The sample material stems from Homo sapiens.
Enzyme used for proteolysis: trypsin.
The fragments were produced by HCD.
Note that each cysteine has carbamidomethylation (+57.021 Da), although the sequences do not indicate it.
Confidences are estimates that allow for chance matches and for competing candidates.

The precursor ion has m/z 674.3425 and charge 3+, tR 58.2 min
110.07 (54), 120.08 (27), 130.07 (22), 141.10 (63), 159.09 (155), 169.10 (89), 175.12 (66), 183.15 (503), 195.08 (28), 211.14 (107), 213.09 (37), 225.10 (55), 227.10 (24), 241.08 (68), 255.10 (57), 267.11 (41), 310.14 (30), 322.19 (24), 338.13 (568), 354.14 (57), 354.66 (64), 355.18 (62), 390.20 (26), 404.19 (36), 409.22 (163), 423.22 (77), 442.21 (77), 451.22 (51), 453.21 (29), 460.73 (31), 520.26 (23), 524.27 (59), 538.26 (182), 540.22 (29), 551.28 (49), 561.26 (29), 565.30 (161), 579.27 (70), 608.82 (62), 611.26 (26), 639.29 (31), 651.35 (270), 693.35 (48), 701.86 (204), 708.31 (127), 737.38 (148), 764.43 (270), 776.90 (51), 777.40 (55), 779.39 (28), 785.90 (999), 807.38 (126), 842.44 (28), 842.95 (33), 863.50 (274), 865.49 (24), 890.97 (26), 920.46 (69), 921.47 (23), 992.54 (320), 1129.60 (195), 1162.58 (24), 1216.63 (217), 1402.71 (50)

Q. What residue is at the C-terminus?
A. Arginine, symbol R.

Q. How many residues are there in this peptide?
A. Its length is 17 residues.

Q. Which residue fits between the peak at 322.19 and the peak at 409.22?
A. The gap is 87.03, which matches serine (S), residue mass 87.03.

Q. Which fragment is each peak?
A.
175.12  y1
322.19  y2
409.22  y3
538.26  y4
651.35  y5
764.43  y6
863.50  y7
992.54  y8
1129.60  y9
565.30  y9^2
1216.63  y10
608.82  y10^2
1402.71  y11
701.86  y11^2
737.38  y12^2
785.90  y13^2
842.44  y14^2
890.97  y15^2
241.08  b2
338.13  b3
451.22  b4
693.35  y11-17^2
776.90  y13-18^2
777.40  y13-17^2
213.09  a2
310.14  a3
423.22  a4
141.10  PA-28 internal
169.10  PA internal
183.15  PL-28 internal
211.14  PL internal
225.10  SH internal
227.10  EP internal
267.11  HE internal
354.14  SHE internal
355.18  PAW internal
442.21  PAWS internal
453.21  SHEV internal
540.22  WSHE internal
579.27  PAWSH internal
708.31  PAWSHE internal
110.07  imm(H)
120.08  imm(F)
159.09  imm(W)

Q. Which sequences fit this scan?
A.
1. [Gln->pyro-Glu]-QEPLPAWSHEVILESFR 0.99